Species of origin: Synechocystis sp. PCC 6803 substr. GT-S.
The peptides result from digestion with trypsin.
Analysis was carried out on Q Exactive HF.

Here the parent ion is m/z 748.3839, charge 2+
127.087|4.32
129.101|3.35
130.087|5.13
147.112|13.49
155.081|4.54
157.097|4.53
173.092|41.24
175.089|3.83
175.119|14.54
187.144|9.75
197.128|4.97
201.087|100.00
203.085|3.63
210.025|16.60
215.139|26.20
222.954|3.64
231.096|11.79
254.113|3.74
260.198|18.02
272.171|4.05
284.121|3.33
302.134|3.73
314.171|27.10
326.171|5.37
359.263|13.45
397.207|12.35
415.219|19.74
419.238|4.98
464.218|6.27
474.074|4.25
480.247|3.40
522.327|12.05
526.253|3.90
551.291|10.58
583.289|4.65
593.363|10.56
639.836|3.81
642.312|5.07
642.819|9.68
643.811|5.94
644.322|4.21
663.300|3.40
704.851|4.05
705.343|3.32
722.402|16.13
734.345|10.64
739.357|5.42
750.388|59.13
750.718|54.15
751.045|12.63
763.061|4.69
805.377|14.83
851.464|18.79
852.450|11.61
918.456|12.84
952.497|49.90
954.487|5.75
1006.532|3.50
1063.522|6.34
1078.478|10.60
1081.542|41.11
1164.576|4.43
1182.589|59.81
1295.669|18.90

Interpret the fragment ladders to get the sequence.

Precursor m/z 748.3839 at 2+ works out to 1494.753 Da neutral mass.

y series | from C-terminus | start H2O + H+ (19.018):
y1 147.112: +128.094 = K
y2 260.198: +113.086 = L/I
y3 359.263: +99.065 = V
y4 522.327: +163.064 = Y
y5 593.363: +71.036 = A
y6 722.402: +129.039 = E
y8 952.497: +230.095 = maybe E + T, or M + V; order not shown
y9 1081.542: +129.045 = E
y10 1182.589: +101.047 = T
y11 1295.669: +113.080 = L/I
MH+ minus the last y ion: 200.09 = maybe A + E; order not shown

b ladder, starting at 1.007 for a proton, read from the N-terminus:
b2 201.087: +200.080 = maybe A + E; order not shown
b3 314.171: +113.084 = L/I
b4 415.219: +101.048 = T

The steps fix (200.080 Da)LTE(230.095 Da)EAYVLK, where a mass stands for residues that they leave open. Read L as L or I.

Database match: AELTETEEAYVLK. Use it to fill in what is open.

- AE: calculated 200.080, observed 200.080
- TE: calculated 230.090, observed 230.095
Whole peptide: calculated 1494.745 Da, measured 1494.753.

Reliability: probable
Fragment ions: 129.10 (y1-H2O) | 130.09 (y1-NH3) | 147.11 (y1) | 173.09 (a2) | 187.14 (int LT-CO) | 197.13 (int LT-H2O) | 201.09 (b2) | 215.14 (int LT) | 231.10 (int TE) | 260.20 (y2) | 314.17 (b3) | 359.26 (y3) | 397.21 (b4-H2O) | 415.22 (b4) | 522.33 (y4) | 526.25 (b5-H2O) | 583.29 (y10-NH3^2) | 593.36 (y5) | 722.40 (y6) | 952.50 (y8) | 1063.52 (y9-H2O) | 1081.54 (y9) | 1164.58 (y10-H2O) | 1182.59 (y10) | 1295.67 (y11)